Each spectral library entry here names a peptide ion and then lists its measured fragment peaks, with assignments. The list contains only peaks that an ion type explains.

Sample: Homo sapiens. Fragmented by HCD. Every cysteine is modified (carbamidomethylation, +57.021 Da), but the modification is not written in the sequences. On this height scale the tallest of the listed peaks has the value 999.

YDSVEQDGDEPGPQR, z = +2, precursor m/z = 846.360
159.113 | 63 int. SV-CO
175.119 | 62 y1
187.108 | 51 int. SV
229.117 | 35 int. VE
251.102 | 57 a2
279.097 | 243 b2
284.124 | 42 int. EPG
348.119 | 249 b3-H2O
366.130 | 310 b3
400.226 | 42 y3
419.193 | 203 y8-H2O^2
437.205 | 69 a4
447.187 | 211 b4-H2O
457.251 | 46 y4
465.197 | 52 b4
554.303 | 999 y5
576.234 | 40 b5-H2O
594.239 | 50 b5
665.336 | 42 y6-H2O
683.349 | 298 y6
722.304 | 43 b6
837.333 | 54 b7
855.396 | 428 y8
970.423 | 621 y9
1009.382 | 53 b9
1080.472 | 69 y10-H2O
1081.464 | 187 y10-NH3
1098.485 | 404 y10
1209.519 | 63 y11-H2O
1210.527 | 65 y11-H2O+i
1227.522 | 837 y11
1326.610 | 60 y12
1413.626 | 57 y13
Confidence: near certain

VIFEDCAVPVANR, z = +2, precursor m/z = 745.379
120.081 | 315 F immonium
175.119 | 130 y1
185.165 | 461 a2
197.128 | 49 int. VP
213.159 | 333 b2
232.075 | 34 int. CA
233.165 | 51 int. IF-CO
249.123 | 121 int. FE-CO
261.160 | 51 int. IF
277.118 | 113 int. FE
289.162 | 47 y2
331.144 | 41 int. CAV
360.198 | 49 y3
360.231 | 36 b3
392.145 | 121 int. FED
446.173 | 39 int. DCAV
539.294 | 62 y5-NH3
556.320 | 999 y5
655.389 | 165 y6
726.426 | 180 y7
886.453 | 267 y8
1001.482 | 271 y9
1130.526 | 146 y10
1277.594 | 202 y11
Confidence: near certain